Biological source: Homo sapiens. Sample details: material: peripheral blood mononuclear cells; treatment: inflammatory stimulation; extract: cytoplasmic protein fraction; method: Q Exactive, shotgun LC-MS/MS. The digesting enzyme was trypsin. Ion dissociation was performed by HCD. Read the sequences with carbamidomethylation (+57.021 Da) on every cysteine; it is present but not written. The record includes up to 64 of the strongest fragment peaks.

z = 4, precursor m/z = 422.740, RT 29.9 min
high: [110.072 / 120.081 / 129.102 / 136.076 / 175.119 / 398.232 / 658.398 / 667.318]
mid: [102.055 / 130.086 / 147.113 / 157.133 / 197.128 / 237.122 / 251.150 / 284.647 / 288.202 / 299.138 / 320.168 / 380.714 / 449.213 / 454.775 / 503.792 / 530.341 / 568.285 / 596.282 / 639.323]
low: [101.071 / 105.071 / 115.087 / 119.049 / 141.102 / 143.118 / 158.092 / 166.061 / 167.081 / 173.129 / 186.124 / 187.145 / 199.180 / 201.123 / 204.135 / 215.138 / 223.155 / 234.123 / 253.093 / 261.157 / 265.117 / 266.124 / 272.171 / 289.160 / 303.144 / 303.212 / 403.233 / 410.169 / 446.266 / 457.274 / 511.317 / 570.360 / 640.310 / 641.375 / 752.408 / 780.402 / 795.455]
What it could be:
1. YREFAILHQNLKR (99%)
Formula: C77H122N24O19
Theoretical neutral mass: 1686.9318 Da
Precursor neutral mass: 1686.931 Da
Order not shown by the fragments: Y1-R2, N10-L11
Assigned peaks: {"y1": 175.12, "y2": 303.21, "y4": 530.34, "y5": 658.40, "y6": 795.46, "y6^2": 398.23, "y7^2": 454.78, "y8^2": 511.32, "b2": 320.17, "b3": 449.21, "b4": 596.28, "b5": 667.32, "b6": 780.40, "y1-17": 158.09, "y5-17": 641.38, "y7-17^2": 446.27, "b2-17": 303.14, "a4": 568.29, "a5": 639.32, "a6": 752.41, "int LH-28": 223.16, "int LH": 251.15, "int HQ": 266.12, "imm Q": 101.07, "imm E": 102.06, "imm H": 110.07, "imm F": 120.08, "imm Y": 136.08}